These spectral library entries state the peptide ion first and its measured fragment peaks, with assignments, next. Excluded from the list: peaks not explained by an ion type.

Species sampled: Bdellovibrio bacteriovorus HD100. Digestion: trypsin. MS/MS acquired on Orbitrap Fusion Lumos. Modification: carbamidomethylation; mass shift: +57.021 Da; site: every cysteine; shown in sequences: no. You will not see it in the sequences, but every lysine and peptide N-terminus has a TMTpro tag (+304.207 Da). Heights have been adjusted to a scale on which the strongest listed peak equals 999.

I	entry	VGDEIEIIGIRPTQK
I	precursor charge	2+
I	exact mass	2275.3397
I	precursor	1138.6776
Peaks
m/z 305.215 intensité 216 intact tag;
m/z 376.288 intensité 336 a1;
m/z 404.283 intensité 880 b1;
m/z 461.303 intensité 175 b2;
m/z 576.330 intensité 999 b3;
m/z 665.428 intensité 158 y9++;
m/z 677.376 intensité 108 a4;
m/z 705.374 intensité 511 b4;
m/z 786.492 intensité 118 y11++;
m/z 790.466 intensité 64 a5;
m/z 818.457 intensité 392 b5;
m/z 842.010 intensité 81 y12-H2O++;
m/z 851.013 intensité 606 y12++;
m/z 937.037 intensité 100 y14++;
m/z 947.499 intensité 578 b6;
m/z 1032.593 intensité 85 a7;
m/z 1060.573 intensité 336 b7;
m/z 1129.672 intensité 539 parent-H2O++;
m/z 1130.165 intensité 943 parent-NH3++;
m/z 1458.896 intensité 503 y10;
m/z 1571.982 intensité 328 y11;
m/z 1683.011 intensité 127 y12-H2O;
m/z 1683.984 intensité 61 y12-NH3;
m/z 1701.020 intensité 857 y12;
m/z 1816.044 intensité 86 y13;
m/z 1873.071 intensité 907 y14
Probability: 0.99

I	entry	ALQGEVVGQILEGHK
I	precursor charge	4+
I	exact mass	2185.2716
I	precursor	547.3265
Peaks
m/z 285.155 intensité 153 internal VGQ;
m/z 294.693 intensité 69 y2++;
m/z 299.170 intensité 152 internal LQG;
m/z 305.213 intensité 122 intact tag;
m/z 323.203 intensité 115 y3++;
m/z 348.256 intensité 122 a1;
m/z 376.251 intensité 999 b1;
m/z 378.719 intensité 77 y4-H2O++;
m/z 444.267 intensité 255 y5++;
m/z 451.319 intensité 435 y1;
m/z 489.334 intensité 660 b2;
m/z 500.809 intensité 170 y6++;
m/z 593.348 intensité 462 y8++;
m/z 617.393 intensité 305 b3;
m/z 642.882 intensité 234 y9++;
m/z 645.399 intensité 412 y3;
m/z 674.414 intensité 333 b4;
m/z 774.442 intensité 263 y4;
m/z 803.454 intensité 579 b5;
m/z 887.527 intensité 183 y5;
m/z 902.525 intensité 125 b6;
m/z 1000.610 intensité 58 y6
Probability: 0.99